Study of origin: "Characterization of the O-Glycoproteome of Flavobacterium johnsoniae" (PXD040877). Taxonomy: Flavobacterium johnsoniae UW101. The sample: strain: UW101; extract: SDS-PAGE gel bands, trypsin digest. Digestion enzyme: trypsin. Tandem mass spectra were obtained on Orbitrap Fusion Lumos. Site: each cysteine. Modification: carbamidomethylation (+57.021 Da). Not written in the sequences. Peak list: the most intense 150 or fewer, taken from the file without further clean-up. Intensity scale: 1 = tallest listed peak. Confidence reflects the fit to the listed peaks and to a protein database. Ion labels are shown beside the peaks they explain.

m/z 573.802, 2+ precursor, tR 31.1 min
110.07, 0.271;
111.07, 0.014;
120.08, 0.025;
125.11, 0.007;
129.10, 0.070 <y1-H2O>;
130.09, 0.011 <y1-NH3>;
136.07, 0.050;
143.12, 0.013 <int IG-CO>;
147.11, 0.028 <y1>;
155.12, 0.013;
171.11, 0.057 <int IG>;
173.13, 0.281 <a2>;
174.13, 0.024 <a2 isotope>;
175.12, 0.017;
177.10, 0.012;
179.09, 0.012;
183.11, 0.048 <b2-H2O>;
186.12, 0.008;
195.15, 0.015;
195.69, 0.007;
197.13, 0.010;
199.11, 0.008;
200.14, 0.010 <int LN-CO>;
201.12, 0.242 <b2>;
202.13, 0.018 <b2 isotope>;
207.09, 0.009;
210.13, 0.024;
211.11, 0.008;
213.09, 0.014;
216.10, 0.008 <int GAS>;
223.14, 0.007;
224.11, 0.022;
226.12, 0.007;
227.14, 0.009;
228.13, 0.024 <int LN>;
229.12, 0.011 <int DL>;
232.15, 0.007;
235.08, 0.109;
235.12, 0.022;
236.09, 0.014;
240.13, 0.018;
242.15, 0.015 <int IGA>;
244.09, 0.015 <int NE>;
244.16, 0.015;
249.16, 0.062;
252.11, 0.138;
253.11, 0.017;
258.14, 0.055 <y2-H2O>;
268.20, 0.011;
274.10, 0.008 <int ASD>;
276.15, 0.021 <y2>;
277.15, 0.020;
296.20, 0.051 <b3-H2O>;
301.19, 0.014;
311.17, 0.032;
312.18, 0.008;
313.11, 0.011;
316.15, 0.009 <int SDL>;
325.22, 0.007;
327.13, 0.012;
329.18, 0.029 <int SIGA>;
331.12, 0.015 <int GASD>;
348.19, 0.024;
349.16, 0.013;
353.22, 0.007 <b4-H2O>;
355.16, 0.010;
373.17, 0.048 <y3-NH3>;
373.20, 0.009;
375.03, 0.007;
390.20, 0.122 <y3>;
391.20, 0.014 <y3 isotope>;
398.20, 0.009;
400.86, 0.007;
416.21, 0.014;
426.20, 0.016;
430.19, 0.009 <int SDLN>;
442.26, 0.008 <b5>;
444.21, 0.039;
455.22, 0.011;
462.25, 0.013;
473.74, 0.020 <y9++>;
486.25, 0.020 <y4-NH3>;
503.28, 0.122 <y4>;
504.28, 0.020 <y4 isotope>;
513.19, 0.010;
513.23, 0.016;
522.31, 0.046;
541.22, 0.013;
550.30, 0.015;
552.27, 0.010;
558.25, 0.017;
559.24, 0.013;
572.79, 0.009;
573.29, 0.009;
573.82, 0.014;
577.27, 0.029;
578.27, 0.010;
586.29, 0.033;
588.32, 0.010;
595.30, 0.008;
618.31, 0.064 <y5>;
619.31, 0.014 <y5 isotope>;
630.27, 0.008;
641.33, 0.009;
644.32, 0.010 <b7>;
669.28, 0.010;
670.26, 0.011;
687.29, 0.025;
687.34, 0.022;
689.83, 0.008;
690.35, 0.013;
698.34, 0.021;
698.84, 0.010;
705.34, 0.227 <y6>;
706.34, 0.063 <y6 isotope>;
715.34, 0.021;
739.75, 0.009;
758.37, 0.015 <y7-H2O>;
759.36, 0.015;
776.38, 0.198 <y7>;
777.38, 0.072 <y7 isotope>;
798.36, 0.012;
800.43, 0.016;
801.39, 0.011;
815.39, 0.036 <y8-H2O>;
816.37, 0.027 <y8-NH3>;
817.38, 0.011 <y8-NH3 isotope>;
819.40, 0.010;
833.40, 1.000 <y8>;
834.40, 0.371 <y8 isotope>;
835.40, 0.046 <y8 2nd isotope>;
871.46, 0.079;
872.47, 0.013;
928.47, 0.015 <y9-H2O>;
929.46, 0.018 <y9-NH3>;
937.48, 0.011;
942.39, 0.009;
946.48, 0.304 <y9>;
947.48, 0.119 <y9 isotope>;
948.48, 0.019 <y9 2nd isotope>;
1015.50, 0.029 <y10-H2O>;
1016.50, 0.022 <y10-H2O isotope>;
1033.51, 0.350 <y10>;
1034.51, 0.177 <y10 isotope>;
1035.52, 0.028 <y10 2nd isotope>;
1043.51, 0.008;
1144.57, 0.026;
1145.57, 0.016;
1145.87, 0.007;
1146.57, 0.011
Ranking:
  ISIGASDLNEK, 99%
Modifications: none; Chemical formula: C48H83N13O19; Share of listed intensity explained: 71%; Bond coverage: 10 of 10; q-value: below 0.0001; From protein: Candidate beta-glycosidase Glycoside hydrolase family 30 (Fjoh_1566, A5FJM4); Protein positions: 123-133; Protein's organism: Flavobacterium johnsoniae
Apparently also in the isolation window: YIALTPEANR (2+, m/z 574.31): y1 175.12, b2 277.15, b3 348.19, y5 586.29, y6 687.34, y8 871.46